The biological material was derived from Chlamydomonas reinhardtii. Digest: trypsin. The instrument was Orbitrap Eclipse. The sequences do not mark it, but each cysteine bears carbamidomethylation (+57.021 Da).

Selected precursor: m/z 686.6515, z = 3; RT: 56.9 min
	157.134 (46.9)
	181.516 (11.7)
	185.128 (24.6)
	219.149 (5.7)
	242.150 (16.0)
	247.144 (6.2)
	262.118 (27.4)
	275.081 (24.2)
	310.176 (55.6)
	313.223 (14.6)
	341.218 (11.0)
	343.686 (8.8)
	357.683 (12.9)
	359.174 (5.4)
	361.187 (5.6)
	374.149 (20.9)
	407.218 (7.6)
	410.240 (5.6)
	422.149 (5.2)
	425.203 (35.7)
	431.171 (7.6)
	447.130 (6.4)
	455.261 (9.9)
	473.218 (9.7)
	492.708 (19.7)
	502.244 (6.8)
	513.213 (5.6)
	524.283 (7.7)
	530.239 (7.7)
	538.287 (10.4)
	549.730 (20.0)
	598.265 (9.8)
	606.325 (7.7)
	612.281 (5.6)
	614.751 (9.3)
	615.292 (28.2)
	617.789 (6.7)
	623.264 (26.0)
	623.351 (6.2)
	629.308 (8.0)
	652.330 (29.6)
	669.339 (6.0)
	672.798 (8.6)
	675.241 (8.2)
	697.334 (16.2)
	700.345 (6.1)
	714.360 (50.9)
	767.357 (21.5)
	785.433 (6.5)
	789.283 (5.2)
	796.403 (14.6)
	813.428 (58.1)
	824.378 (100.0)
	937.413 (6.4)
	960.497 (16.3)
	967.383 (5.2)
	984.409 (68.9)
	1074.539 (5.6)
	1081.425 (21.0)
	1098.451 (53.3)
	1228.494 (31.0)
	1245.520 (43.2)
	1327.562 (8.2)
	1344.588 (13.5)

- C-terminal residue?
  Lysine, written K.

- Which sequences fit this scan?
  ALGVNCVVFNCGDNLDYK (0.99)

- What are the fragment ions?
  157.134 -> a2+, 185.128 -> b2+, 219.149 -> internal VF-CO, 242.150 -> b3+, 247.144 -> internal VF, 262.118 -> internal FN, 275.081 -> internal NC, 310.176 -> y2+, 313.223 -> a4+, 341.218 -> b4+, 359.174 -> internal CVV, 361.187 -> internal VFN, 374.149 -> internal VNC, 422.149 -> internal FNC, 425.203 -> y3+, 431.171 -> internal GVNC, 447.130 -> internal NCGD, 455.261 -> b5+, 473.218 -> internal VNCV, 492.708 -> y8++, 538.287 -> y4+, 549.730 -> y9++, 598.265 -> b6-NH3+, 614.751 -> y10-NH3++, 615.292 -> b6+, 623.264 -> y10++, 652.330 -> y5+, 672.798 -> y11++, 697.334 -> b7-NH3+, 714.360 -> b7+, 767.357 -> y6+, 785.433 -> a8+, 796.403 -> b8-NH3+, 813.428 -> b8+, 824.378 -> y7+, 937.413 -> y16++, 960.497 -> b9+, 967.383 -> y8-NH3+, 984.409 -> y8+, 1074.539 -> b10+, 1081.425 -> y9-NH3+, 1098.451 -> y9+, 1228.494 -> y10-NH3+, 1245.520 -> y10+, 1327.562 -> y11-NH3+, 1344.588 -> y11+

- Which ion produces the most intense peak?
  The peak at m/z 824.378 belongs to y7+, i.e. the last 7 residues (GDNLDYK), charge 1+.